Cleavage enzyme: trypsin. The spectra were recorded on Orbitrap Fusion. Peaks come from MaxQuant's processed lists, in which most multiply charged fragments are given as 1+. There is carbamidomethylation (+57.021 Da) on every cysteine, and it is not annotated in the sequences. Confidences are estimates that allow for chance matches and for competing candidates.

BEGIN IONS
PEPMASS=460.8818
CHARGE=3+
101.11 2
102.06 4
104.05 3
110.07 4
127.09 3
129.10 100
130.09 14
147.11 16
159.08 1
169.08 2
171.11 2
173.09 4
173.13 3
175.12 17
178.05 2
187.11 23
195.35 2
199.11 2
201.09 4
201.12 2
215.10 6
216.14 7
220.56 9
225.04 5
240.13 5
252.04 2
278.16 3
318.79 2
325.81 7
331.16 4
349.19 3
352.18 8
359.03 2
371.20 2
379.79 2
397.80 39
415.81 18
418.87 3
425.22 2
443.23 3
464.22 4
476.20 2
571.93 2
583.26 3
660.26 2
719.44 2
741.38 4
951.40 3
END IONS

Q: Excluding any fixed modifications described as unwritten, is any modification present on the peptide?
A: No modifications to list.

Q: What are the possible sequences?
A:
#1 SKDVDDEKDAMK - confident

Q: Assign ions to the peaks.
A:
  147.11 y1+
  278.16 y2+
  349.19 y3+
  464.22 y4+
  951.40 y8+
  476.20 y8++
  583.26 y10++
  216.14 b2+
  331.16 b3+
  129.10 y1-H2O+
  130.09 y1-NH3+
  352.18 y6-H2O++
  199.11 b2-NH3+
  101.11 immonium K
  102.06 immonium E
  104.05 immonium M

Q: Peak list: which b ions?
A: b2 and b3.

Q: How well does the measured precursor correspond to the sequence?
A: Taking 460.8819 as the calculated m/z, the error equals -0.2 ppm.